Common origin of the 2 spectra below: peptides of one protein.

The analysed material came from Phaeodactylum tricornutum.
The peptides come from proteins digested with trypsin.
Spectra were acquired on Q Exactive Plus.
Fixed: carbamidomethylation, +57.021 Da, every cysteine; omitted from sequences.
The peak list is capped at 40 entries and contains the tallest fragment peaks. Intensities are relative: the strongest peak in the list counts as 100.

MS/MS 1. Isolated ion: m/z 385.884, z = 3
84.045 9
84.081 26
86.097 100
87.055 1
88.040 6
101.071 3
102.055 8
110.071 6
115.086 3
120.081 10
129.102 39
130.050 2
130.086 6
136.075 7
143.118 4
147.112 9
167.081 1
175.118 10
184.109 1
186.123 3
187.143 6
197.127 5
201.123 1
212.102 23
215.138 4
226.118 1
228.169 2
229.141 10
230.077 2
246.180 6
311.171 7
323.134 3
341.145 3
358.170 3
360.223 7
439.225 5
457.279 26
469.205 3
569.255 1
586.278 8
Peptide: DNKVEIPNVK, confident
Peak labels: 147.112 y1 +K, 246.180 y2 +V, 360.223 y3 +N, 457.279 y4 +P, 229.141 y4++, 230.077 b2 +DN, 358.170 b3 +K, 586.278 b5 +VE, 129.102 y1-H2O, 130.086 y1-NH3, 228.169 y2-H2O, 341.145 b3-NH3, 439.225 b4-H2O, 569.255 b5-NH3, 88.040 a1, 184.109 int(PN-CO), 212.102 int(PN), 311.171 int(PNV), 84.045 immonium E-H2O, 84.081 immonium K-NH3, 86.097 immonium L/I, 87.055 immonium N, 102.055 immonium E

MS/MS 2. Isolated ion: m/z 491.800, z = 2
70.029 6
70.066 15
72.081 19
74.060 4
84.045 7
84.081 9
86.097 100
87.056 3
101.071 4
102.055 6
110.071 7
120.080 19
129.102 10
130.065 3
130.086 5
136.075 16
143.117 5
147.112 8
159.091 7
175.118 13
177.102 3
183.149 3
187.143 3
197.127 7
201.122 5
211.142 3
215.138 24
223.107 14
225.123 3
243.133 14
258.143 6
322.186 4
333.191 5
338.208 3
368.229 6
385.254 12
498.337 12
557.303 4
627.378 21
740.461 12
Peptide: ELIELPLR, confident
Peak labels: 175.118 y1 +R, 385.254 y3 +PL, 498.337 y4 +L, 627.378 y5 +E, 740.461 y6 +I, 243.133 b2 +EL, 368.229 y3-NH3, 225.123 b2-H2O, 338.208 b3-H2O, 102.055 a1, 215.138 a2, 183.149 int(LP-CO), 211.142 int(LP), 70.066 immonium P, 84.045 immonium E-H2O, 86.097 immonium L/I

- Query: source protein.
  AAA+ ATPase domain-containing protein (PHATRDRAFT_41850, B7FUQ8).

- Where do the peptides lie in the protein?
  ELIELPLR (144-151), DNKVEIPNVK (393-402).

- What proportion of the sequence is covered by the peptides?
  3% of the sequence (18 out of 685 residues).